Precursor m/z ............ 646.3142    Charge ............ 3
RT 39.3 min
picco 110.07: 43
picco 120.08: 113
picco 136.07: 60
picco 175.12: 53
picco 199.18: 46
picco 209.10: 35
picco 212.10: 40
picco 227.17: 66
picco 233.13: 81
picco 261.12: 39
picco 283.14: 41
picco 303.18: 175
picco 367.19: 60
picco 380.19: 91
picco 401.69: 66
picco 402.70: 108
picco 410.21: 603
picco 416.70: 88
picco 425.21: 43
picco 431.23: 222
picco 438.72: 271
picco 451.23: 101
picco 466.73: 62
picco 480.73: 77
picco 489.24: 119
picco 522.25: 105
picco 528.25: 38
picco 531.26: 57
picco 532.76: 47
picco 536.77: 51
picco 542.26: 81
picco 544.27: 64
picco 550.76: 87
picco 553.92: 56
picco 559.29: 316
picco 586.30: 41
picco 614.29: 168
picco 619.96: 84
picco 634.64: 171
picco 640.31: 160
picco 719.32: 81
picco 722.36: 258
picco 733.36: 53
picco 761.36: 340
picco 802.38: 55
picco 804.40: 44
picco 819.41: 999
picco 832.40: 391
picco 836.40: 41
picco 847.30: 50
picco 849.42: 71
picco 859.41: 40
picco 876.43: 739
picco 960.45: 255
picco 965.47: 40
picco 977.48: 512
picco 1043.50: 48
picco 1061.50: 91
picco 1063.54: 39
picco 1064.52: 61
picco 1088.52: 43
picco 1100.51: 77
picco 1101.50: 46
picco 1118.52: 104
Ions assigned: Imm-H = 110.07, Imm-F = 120.08, Imm-Y = 136.07, y1 = 175.12, HA internal = 209.10, PY-CO internal = 233.13, PY internal = 261.12, y3 = 303.18, b3 = 380.19, y7-NH3 2+ = 401.69, y7 2+ = 410.21, b7 2+ = 416.70, y4 = 431.23, y8 2+ = 438.72, b4 = 451.23, b8 2+ = 480.73, y9 2+ = 489.24, b9-H2O 2+ = 522.25, b9 2+ = 531.26, y5-NH3 = 542.26, y10-H2O 2+ = 544.27, b10-H2O 2+ = 550.76, y5 = 559.29, a5 = 586.30, b5 = 614.29, precursor-H2O 3+ = 640.31, y6 = 722.36, b6 = 761.36, y7-NH3 = 802.38, a7 = 804.40, y7 = 819.41, b7 = 832.40, y8-NH3 = 859.41, y8 = 876.43, b8 = 960.45, y9 = 977.48, b9-H2O = 1043.50, b9 = 1061.50, y10-NH3 = 1088.52, b10-H2O = 1100.51, b10-NH3 = 1101.50, b10 = 1118.52
Potential peptides:
  LEHAYFAQTGPYQQGAR [almost certain]
Formula: C87H125N25O26 | Monoisotopic mass: 1935.9228 Da | Precursor error: -1.0 ppm | Intensity explained: 84% | Precursor neutral mass: 1935.921 Da | Order taken from the database: L1-H3, G15-A16

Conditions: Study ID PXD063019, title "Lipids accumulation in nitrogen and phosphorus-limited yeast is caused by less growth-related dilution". Species listed for the study: Yarrowia lipolytica and Rhodotorula toruloides. Recorded for this sample: strain: IFO0880; material: cells; method: label-free data-dependent acquisition, Orbitrap Fusion Lumos. Enzyme used for proteolysis: trypsin. The technique used to fragment the peptides was HCD.